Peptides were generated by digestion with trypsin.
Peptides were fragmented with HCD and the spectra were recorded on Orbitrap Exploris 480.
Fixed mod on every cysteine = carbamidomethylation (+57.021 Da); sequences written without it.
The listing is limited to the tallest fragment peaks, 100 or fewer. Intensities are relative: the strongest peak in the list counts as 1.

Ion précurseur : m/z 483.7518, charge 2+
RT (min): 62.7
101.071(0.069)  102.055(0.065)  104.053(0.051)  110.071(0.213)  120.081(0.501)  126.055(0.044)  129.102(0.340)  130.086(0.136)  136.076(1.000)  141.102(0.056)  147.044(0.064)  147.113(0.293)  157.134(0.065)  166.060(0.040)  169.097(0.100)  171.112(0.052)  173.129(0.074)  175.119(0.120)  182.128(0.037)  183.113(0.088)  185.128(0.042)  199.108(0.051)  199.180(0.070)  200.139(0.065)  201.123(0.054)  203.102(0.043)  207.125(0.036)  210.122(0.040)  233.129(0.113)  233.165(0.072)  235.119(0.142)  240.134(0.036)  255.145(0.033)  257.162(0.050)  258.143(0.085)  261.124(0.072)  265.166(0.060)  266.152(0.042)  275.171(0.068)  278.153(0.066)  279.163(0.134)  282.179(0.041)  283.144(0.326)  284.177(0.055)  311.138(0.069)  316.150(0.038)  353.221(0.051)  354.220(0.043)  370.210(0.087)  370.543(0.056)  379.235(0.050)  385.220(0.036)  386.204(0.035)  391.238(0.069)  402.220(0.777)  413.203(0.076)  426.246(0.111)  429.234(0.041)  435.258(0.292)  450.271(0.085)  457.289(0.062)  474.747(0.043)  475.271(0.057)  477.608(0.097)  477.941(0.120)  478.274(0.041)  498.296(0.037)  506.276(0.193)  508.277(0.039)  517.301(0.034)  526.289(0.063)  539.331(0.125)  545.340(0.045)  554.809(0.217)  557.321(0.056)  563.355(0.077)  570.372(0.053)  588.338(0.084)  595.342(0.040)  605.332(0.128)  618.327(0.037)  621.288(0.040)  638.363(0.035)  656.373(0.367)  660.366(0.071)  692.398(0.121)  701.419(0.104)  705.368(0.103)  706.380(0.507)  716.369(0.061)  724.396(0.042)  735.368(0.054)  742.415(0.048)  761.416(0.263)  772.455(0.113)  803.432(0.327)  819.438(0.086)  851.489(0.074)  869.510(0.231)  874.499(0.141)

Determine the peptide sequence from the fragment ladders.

A neutral mass of 965.489 Da follows from the precursor at m/z 483.7518 with charge 2+.

The y series is read from the C-terminus and starts from water plus a proton (19.018):
y1 147.113: +128.095 = K
y2 278.153: +131.040 = M
y3 391.238: +113.085 = L/I
y5 605.332: +214.094 = perhaps D + V (order unknown)
y6 706.380: +101.048 = T
y7 803.432: +97.052 = P
Beyond the last y ion, up to the whole peptide (MH+): 163.06 = Y

The steps fix YPT<214.094>LMK, where a mass stands for residues that they leave open. I and L are not distinguished.

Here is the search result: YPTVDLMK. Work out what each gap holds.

214.094 Da is VD, whose residues add up to 214.095.
Whole peptide: calculated 965.489 Da, measured 965.489.

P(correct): 98%
Fragment ions: immonium M 104.05; y1-H2O 129.10; y1-NH3 130.09; immonium Y 136.08; y1 147.11; a2 233.13; b2 261.12; y2 278.15; internal TVD 316.15; y3 391.24; y7^2 402.22; internal PTVD 413.20; internal TVDL 429.23; prec-H2O^2 474.75; internal PTVDL 526.29; y5 605.33; y6 706.38; y7 803.43